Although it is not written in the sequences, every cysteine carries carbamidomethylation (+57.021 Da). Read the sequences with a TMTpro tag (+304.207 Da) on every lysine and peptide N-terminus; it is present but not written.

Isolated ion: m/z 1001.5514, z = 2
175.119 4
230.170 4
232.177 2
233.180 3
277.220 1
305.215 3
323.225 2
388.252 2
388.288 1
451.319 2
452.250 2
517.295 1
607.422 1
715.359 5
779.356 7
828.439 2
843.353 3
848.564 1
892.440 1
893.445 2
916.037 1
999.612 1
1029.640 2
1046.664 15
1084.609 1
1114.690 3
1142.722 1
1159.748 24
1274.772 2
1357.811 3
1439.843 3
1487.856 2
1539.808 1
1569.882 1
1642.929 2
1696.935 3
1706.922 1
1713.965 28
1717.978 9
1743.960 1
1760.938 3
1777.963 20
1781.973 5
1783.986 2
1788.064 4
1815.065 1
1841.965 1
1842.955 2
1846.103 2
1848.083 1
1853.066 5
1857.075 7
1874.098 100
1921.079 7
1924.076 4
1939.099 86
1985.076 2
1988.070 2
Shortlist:
1. M(+15.99)EM(+15.99)DIPTQIKR: 90%
Molecular formula: C73[13C]14H150N18[15N]4O26S2 | Calculated mass: 2001.0884 Da | Precursor mass error: -0.1 ppm | Share of listed intensity explained: 17% | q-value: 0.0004 | Source protein: Titin (TTN, A0A9F5I8Y1) | Residues: 786-796 | Species: Python bivittatus | Residues the ladder does not order: E2-M3, P6-T7, Q8-I9
Ion assignments: 175.119 (y1 +R) | 607.422 (y2 +K) | 848.564 (y4 +QI) | 1046.664 (y6 +PT) | 1159.748 (y7 +I) | 1274.772 (y8 +D) | 452.250 (b1 +M(+15.99)) | 843.353 (b4 +EM(+15.99)D) | 1029.640 (y6-17) | 1142.722 (y7-17) | 1357.811 (y9-64) | 517.295 (b2-64) | 779.356 (b4-64) | 892.440 (b5-64) | 305.215 (intact tag)

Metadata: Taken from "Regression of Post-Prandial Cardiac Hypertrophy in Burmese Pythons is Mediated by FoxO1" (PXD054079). The biological material was derived from Python bivittatus. Recorded for this sample: material: heart ventricle tissue; mixed: pooled feeding timepoints (TMT multiplex). The peptides result from digestion with trypsin. MS/MS acquired on Q Exactive HF-X. Charge deconvolution was applied to those fragments whose charge was readable.